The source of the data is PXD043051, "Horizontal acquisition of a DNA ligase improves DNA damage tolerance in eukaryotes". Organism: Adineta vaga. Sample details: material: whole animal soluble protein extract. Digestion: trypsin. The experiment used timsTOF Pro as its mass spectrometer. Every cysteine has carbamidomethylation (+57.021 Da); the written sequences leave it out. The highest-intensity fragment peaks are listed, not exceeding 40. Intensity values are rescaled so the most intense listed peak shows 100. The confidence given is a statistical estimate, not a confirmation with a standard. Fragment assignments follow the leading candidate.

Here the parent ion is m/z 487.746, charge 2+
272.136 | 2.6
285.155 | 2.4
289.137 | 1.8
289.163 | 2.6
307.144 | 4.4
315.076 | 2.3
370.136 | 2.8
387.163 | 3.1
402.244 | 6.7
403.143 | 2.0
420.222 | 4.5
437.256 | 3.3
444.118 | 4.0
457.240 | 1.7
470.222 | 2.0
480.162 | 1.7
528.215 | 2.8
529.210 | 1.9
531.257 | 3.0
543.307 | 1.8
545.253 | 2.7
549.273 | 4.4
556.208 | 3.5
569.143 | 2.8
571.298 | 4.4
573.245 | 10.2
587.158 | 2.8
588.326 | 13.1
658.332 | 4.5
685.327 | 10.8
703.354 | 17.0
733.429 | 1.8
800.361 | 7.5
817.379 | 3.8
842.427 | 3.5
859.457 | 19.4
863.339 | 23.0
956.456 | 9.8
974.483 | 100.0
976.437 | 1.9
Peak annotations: precursor at 974.483; y6 at 859.457; y5 at 703.354; y4 at 588.326; b4 at 573.245; y3 at 402.244; y4-NH3 at 571.298; y6-NH3 at 842.427; b3 at 387.163; b3-NH3 at 370.136; b2 at 272.136; y2 at 289.163
Plausible peptides: {"DRDWINR": "very high, 99%"}
Mods: none | Explained intensity: 61% | Bond coverage: 5 of 6 | Observed mass: 973.477 Da